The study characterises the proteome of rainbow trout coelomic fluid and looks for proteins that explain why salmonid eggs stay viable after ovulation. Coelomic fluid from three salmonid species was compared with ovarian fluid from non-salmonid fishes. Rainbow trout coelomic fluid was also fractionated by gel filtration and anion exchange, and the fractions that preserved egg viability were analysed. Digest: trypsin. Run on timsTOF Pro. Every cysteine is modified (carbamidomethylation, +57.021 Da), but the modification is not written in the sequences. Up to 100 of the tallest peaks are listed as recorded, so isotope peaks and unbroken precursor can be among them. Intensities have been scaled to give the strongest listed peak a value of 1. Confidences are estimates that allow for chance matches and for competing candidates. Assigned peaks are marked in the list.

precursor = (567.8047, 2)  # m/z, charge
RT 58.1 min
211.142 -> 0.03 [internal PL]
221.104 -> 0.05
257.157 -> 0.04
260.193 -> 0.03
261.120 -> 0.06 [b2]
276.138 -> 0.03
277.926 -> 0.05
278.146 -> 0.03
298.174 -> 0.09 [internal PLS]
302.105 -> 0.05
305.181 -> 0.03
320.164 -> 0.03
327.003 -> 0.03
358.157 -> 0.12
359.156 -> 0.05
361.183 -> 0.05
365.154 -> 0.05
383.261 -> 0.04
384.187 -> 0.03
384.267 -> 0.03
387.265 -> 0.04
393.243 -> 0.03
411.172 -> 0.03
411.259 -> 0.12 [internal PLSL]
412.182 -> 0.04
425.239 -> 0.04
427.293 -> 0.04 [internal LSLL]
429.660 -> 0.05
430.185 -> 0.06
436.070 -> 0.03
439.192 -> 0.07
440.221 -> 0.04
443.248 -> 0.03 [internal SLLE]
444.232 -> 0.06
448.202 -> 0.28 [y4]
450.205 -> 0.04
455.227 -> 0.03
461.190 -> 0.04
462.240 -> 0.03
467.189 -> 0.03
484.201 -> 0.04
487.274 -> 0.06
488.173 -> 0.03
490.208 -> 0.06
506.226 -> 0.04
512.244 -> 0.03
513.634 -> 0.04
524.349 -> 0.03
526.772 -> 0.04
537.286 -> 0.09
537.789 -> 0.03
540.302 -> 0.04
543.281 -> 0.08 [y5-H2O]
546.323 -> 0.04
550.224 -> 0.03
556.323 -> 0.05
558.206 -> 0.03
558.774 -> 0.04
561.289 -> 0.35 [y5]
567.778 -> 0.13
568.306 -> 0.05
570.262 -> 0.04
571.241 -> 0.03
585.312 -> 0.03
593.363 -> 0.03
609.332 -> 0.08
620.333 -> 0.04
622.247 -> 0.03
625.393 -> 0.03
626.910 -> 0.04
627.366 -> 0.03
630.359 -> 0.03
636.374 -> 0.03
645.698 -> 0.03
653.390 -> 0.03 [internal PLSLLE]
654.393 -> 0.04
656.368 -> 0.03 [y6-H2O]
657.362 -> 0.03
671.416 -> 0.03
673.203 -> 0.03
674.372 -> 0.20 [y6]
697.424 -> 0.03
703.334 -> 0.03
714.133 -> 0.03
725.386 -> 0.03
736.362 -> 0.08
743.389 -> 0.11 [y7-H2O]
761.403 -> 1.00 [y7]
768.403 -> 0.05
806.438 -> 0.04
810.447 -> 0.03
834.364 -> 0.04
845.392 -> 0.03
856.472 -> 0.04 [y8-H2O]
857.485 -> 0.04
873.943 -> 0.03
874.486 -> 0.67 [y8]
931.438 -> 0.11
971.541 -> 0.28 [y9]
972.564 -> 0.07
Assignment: YPLSLLEDGK, probability 99%
PTMs: none; Formula: C52H83N11O17; Theoretical neutral mass: 1133.5968 Da; Matched intensity: 49%; Protein match: Serpin domain-containing protein (LOC115154388, A0A673ZGR5); Precursor neutral mass: 1133.595 Da; Order taken from the database: E7-K10